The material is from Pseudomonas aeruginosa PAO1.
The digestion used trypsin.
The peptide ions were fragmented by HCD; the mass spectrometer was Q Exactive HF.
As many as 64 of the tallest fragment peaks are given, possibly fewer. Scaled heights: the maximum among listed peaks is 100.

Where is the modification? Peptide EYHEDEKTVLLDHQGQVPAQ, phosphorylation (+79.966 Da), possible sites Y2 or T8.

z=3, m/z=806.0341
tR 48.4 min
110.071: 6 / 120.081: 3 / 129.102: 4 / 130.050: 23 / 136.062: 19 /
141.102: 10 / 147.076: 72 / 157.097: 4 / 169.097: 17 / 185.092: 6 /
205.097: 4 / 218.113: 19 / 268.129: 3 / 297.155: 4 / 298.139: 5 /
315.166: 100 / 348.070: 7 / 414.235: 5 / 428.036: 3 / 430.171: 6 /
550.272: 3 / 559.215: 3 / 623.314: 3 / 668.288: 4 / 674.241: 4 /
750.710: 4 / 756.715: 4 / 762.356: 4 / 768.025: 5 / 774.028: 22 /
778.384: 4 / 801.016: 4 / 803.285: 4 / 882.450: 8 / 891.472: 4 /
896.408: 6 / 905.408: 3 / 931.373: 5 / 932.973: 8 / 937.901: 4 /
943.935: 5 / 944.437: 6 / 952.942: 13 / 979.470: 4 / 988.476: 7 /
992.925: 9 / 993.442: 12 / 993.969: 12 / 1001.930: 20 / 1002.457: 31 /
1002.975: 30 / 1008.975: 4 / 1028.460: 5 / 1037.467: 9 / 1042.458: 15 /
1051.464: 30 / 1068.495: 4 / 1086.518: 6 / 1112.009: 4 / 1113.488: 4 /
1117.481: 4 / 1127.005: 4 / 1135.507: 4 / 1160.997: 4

The modified site is T8, giving EYHEDEKT[Phospho]VLLDHQGQVPAQ. It is T8, and not Y2, that fits b3 at 430.171, b7 at 931.373 and y17++ at 993.969.

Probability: 0.99
Assignments:
147.076	y1
218.113	y2
315.166	y3
414.235	y4
993.969	y17++
430.171	b3
559.215	b4
674.241	b5
803.285	b6
931.373	b7
937.901	b15++
1001.930	b16++
1051.464	b17++
1135.507	b19++
130.050	y1-NH3
297.155	y3-H2O
298.139	y3-NH3
1113.488	b9-H3PO4
952.942	b16-H3PO4++
992.925	b16-H2O++
1042.458	b17-H2O++
1086.518	b19-H3PO4++
1127.005	b19-NH3++
141.102	int PA-CO
169.097	int PA
110.071	imm. H